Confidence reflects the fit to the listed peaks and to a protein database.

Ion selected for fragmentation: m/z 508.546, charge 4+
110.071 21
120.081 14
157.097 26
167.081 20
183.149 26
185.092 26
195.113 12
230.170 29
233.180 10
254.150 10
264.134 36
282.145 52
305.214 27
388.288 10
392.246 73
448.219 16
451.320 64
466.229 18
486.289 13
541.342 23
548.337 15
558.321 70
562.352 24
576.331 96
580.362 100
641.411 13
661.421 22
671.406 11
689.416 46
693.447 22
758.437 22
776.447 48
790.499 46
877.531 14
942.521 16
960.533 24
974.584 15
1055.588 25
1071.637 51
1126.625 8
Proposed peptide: (tmtpro)-SPSLSPSPPSPIEK(tmtpro)
Reliability: 99%
Mods: a TMTpro tag on the N-terminus and a TMTpro tag on K14
Chemical formula: C79[13C]14H153N17[15N]4O28
Calculated monoisotopic mass: 2030.1545 Da
Share of listed intensity explained: 82%
Bonds covered: 11 of 13
Source protein: Microtubule-associated protein 1B (Map1b, P15205)
Location: 1248-1261
Organism: Rattus norvegicus
Labelled peaks:
y1: 451.320
y2: 580.362
y3: 693.447
y4: 790.499
y5: 877.531
y6: 974.584
y7: 1071.637
b1: 392.246
b3: 576.331
b4: 689.416
b5: 776.447
b7: 960.533
y2-H2O: 562.352
b3-H2O: 558.321
b4-H2O: 671.406
b5-H2O: 758.437
b7-H2O: 942.521
a3: 548.337
a4: 661.421
internal-PS-CO: 157.097
internal-PS-H2O: 167.081
internal-PS: 185.092
internal-PP: 195.113
internal-PSP-H2O: 264.134
internal-PSP: 282.145
internal-PSPPS: 466.229
whole tag: 305.214

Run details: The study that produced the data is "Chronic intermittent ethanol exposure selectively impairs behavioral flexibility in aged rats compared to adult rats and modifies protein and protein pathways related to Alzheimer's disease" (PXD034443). Source species: Rattus norvegicus. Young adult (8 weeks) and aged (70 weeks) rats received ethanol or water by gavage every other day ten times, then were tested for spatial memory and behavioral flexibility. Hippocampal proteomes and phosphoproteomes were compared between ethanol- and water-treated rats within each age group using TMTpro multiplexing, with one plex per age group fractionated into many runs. Sample conditions: material: hippocampus; time: young adult (8 weeks old at start); tmt mix: ethanol gavage and water gavage rats; fraction: 5. Digestion protease: trypsin. Analysis was carried out on Q Exactive HF.